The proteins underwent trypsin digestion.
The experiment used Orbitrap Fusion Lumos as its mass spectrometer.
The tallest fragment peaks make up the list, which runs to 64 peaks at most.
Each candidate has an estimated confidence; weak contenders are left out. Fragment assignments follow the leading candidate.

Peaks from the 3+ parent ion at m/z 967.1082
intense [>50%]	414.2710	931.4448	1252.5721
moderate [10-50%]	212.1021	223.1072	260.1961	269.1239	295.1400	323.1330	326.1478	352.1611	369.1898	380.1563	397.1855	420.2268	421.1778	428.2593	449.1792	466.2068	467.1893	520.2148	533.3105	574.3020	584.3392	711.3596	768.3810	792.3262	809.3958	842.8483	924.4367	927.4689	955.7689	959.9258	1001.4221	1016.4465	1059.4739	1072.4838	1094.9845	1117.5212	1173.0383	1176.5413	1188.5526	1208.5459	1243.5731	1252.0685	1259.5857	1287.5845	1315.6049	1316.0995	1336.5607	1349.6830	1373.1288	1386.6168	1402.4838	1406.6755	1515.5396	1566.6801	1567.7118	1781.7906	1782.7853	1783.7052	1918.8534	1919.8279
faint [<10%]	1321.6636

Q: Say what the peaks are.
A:
y2 +LK 260.1961
y4 +PG 414.2710
y5 +C(cam) 574.3020
y6 +H 711.3596
y7 +G 768.3810
y8 +Y 931.4448
y9 +W 1117.5212
y10 +A 1188.5526
y11 +A 1259.5857
y12 +F 1406.6755
y13 +C(cam) 1566.6801
y15 +SQ 1781.7906
y16 +H 1918.8534
y16^2 959.9258
y18^2 +AQ 1059.4739
y21^2 +GVA 1173.0383
y22^2 +A 1208.5459
y23^2 +S 1252.0685
y24^2 +A 1287.5845
y25^2 +G 1316.0995
y26^2 +N 1373.1288
b3 +GPN 269.1239
b4 +G 326.1478
b5 +A 397.1855
b19 1782.7853
b22^2 +WYG 1094.9845
y23-17^2 1243.5731
b5-17 380.1563
b6-18 466.2068
b6-17 467.1893
b15-18 1315.6049
a5 369.1898
int PN 212.1021
y23^2 iso1 1252.5721

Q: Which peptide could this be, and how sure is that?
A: GPNGASAGVAAQHSQC(cam)FAAWYGHC(cam)PGLK
Confidence: 0.99
Probably co-isolated: SYTSC(cam)C(cam)HDFDELC(cam)LK, charge 2, m/z 967.89; its peaks: y3 420.2268, y4 533.3105, y9 1176.5413, y10 1336.5607, b12 1515.5396